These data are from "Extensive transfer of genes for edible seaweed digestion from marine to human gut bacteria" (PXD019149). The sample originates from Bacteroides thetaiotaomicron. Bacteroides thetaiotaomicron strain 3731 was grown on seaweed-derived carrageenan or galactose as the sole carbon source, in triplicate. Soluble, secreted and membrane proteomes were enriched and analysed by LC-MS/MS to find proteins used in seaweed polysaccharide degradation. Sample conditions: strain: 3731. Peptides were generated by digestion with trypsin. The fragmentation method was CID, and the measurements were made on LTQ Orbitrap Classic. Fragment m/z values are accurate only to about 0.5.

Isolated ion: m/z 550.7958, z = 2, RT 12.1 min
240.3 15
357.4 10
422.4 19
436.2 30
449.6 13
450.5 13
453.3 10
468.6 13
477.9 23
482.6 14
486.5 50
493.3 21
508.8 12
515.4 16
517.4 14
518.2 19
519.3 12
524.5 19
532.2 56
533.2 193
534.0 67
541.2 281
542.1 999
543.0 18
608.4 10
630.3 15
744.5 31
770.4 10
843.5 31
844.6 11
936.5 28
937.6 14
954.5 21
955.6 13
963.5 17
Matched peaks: y8++ 486.5, y4 493.3, p-H2O++ 542.1, y6 744.5, y7 843.5, y7 M+1 844.6, b8-H2O 936.5
Assignment: EKVNHAFQK
Conf.: secure
PTMs: none; Molecular formula: C49H77N15O14; Calculated monoisotopic mass: 1099.5774 Da; Intensity explained: 55%; Stretches of unproven order: N4-H5, A6-K9